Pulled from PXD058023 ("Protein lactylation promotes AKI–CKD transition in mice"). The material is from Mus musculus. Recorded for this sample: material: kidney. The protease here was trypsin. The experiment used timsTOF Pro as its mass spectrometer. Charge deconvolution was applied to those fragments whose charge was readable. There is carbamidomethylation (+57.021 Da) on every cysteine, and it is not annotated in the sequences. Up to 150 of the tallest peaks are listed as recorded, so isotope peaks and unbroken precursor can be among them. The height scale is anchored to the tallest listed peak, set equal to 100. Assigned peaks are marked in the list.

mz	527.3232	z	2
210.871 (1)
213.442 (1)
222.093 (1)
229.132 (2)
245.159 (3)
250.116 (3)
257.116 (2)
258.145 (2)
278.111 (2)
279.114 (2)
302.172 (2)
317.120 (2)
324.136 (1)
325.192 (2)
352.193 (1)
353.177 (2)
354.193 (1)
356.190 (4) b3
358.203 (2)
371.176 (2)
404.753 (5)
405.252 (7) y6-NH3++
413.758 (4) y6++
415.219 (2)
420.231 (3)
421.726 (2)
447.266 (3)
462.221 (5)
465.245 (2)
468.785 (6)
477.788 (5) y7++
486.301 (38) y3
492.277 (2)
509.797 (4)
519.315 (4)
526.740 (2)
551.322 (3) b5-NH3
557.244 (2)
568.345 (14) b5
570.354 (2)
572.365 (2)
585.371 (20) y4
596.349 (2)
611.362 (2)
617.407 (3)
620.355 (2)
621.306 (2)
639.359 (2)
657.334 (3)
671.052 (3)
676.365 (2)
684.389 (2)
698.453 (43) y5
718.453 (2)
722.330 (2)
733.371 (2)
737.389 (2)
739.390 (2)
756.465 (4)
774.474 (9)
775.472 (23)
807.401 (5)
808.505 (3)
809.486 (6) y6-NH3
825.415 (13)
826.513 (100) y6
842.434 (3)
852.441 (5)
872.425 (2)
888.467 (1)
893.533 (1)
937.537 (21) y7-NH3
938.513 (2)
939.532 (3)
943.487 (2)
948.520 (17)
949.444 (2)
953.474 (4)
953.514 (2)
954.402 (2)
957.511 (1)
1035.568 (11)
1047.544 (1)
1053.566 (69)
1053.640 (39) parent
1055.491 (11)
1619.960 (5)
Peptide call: VQQLVPK[hydroxyisobutyryl]R (85%)
Molecular formula: C47H84N14O13
Calculated mass: 1052.6342 Da
Precursor error: -2.3 ppm
Protein: Alpha-actinin-4 (Actn4, P57780)
Taxon: Mus musculus